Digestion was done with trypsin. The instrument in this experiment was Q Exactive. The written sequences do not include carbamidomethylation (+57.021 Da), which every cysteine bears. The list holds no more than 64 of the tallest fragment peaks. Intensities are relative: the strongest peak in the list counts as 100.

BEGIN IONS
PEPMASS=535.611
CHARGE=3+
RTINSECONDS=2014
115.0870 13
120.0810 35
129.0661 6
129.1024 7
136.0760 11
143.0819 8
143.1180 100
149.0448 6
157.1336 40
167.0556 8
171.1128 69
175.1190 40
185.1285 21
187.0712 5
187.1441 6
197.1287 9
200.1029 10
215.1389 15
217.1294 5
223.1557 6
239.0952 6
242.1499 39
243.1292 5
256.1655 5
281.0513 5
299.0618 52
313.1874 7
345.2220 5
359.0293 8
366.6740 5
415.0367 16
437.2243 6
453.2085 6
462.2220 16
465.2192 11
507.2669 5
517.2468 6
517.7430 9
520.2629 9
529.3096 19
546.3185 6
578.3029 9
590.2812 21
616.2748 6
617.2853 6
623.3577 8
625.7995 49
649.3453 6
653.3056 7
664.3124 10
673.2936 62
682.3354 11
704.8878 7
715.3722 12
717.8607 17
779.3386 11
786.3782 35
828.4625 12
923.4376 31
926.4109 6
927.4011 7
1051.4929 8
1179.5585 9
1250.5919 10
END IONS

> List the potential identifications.
AVAIAGAQHIGYYDR (very strong, 99%)

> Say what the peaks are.
175.1190 [y1]; 453.2085 [y3]; 616.2748 [y4]; 673.2936 [y5]; 786.3782 [y6]; 923.4376 [y7]; 462.2220 [y7^2]; 1051.4929 [y8]; 1179.5585 [y10]; 590.2812 [y10^2]; 1250.5919 [y11]; 625.7995 [y11^2]; 682.3354 [y12^2]; 717.8607 [y13^2]; 171.1128 [b2]; 242.1499 [b3]; 517.2468 [y8-H2O^2]; 517.7430 [y8-NH3^2]; 617.2853 [y11-NH3^2]; 143.1180 [a2]; 129.0661 [internal AG]; 157.1336 [internal AI-CO]; 185.1285 [internal AI]; 200.1029 [internal AQ]; 256.1655 [internal AIA]; 313.1874 [internal AIAG]; 136.0760 [immonium Y]

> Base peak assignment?
At m/z 143.1180 the ion is a2, which denotes the first 2 residues (AV), charge 1+, minus CO.

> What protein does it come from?
Uncharacterized protein (FRAAL2323, Q0RNB7), residues 33 to 47.